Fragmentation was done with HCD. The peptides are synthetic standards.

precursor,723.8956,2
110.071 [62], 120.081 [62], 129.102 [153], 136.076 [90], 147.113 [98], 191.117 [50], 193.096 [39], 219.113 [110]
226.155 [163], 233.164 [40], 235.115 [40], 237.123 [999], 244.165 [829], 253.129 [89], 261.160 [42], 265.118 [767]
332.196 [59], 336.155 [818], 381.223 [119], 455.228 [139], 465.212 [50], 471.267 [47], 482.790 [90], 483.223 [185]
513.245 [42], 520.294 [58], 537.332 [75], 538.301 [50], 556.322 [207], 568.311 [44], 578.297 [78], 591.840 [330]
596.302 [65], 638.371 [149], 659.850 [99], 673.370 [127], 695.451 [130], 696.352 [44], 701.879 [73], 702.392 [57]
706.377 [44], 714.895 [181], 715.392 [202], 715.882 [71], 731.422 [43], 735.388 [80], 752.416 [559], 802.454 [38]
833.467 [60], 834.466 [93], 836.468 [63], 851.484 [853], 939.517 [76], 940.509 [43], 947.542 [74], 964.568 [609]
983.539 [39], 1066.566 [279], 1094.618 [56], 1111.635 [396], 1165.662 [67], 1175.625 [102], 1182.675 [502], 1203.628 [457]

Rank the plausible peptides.
TYAFLVNTRHPK, near certain, 99%

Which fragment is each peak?
| m/z | ion |
|---|---|
| 147.113 | y1 |
| 244.165 | y2 |
| 381.223 | y3 |
| 638.371 | y5 |
| 752.416 | y6 |
| 851.484 | y7 |
| 964.568 | y8 |
| 482.790 | y8++ |
| 1111.635 | y9 |
| 556.322 | y9++ |
| 1182.675 | y10 |
| 591.840 | y10++ |
| 673.370 | y11++ |
| 265.118 | b2 |
| 336.155 | b3 |
| 483.223 | b4 |
| 596.302 | b5 |
| 1066.566 | b9 |
| 1203.628 | b10 |
| 129.102 | y1-H2O |
| 226.155 | y2-H2O |
| 520.294 | y4-NH3 |
| 735.388 | y6-NH3 |
| 833.467 | y7-H2O |
| 947.542 | y8-NH3 |
| 1094.618 | y9-NH3 |
| 465.212 | b4-H2O |
| 578.297 | b5-H2O |
| 237.123 | a2 |
| 455.228 | a4 |
| 568.311 | a5 |
| 1175.625 | a10 |
| 714.895 | precursor-H2O++ |
| 191.117 | AF-CO internal |
| 219.113 | AF internal |
| 233.164 | FL-CO internal |
| 261.160 | FL internal |
| 332.196 | AFL internal |
| 471.267 | VNTR internal |
| 110.071 | imm. H |
| 120.081 | imm. F |
| 136.076 | imm. Y |
| 715.392 | precursor-H2O++ M+1 |

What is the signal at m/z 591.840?
The ion at m/z 591.840 is y10++, corresponding to the last 10 residues (AFLVNTRHPK), charge 2+.

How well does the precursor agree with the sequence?
theoretical_mz=723.8962; error=-0.9 ppm.